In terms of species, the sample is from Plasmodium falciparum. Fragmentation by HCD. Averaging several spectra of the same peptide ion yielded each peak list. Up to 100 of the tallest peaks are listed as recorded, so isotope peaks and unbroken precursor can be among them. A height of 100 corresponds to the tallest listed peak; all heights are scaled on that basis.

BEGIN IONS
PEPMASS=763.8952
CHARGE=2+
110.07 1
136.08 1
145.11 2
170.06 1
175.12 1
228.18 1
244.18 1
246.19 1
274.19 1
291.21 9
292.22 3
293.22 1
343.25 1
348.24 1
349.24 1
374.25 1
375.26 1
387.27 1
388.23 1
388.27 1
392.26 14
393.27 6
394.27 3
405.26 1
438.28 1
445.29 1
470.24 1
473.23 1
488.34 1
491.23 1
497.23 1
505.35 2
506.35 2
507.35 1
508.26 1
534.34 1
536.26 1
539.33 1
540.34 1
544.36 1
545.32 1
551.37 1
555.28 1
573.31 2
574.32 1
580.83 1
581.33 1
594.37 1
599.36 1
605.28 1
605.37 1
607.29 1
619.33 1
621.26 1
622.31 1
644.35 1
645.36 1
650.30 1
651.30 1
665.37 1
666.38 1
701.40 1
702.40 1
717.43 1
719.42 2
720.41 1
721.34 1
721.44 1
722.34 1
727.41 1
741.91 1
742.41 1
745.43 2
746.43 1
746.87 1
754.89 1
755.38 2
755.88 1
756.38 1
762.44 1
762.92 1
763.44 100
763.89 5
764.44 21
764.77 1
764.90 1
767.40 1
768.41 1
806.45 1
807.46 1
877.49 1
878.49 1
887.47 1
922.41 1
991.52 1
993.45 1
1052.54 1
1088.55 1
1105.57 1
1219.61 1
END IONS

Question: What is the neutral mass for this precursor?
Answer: The calculation (m/z − 1.00728) × 2 returns 1525.776 Da.

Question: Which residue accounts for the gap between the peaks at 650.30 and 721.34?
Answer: A difference of 71.04 is observed; it matches alanine (A), residue mass 71.04.

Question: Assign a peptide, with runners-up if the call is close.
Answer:
1. (+144.10)-YNNNASNAFIVR (very high, 99%)

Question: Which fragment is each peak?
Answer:
| m/z | ion |
|---|---|
| 136.08 | immonium Y |
| 145.11 | cleaved tag |
| 175.12 | y1 |
| 274.19 | y2 |
| 387.27 | y3 |
| 508.26 | a3 |
| 534.34 | y4 |
| 536.26 | b3 |
| 605.37 | y5 |
| 622.31 | a4 |
| 650.30 | b4 |
| 651.30 | b4 M+1 |
| 702.40 | y6-NH3 |
| 719.42 | y6 |
| 720.41 | y6 M+1 |
| 721.34 | b5 |
| 722.34 | b5 M+1 |
| 754.89 | prec-H2O 2+ |
| 755.38 | prec-NH3 2+ |
| 755.88 | prec-NH3 2+ M+1 |
| 756.38 | prec-NH3 2+ M+2 |
| 763.89 | prec 2+ |
| 806.45 | y7 |
| 807.46 | y7 M+1 |
| 877.49 | y8 |
| 878.49 | y8 M+1 |
| 922.41 | b7 |
| 991.52 | y9 |
| 993.45 | b8 |
| 1088.55 | y10-NH3 |
| 1105.57 | y10 |
| 1219.61 | y11 |

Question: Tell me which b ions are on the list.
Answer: b3, b4, b5, b7 and b8.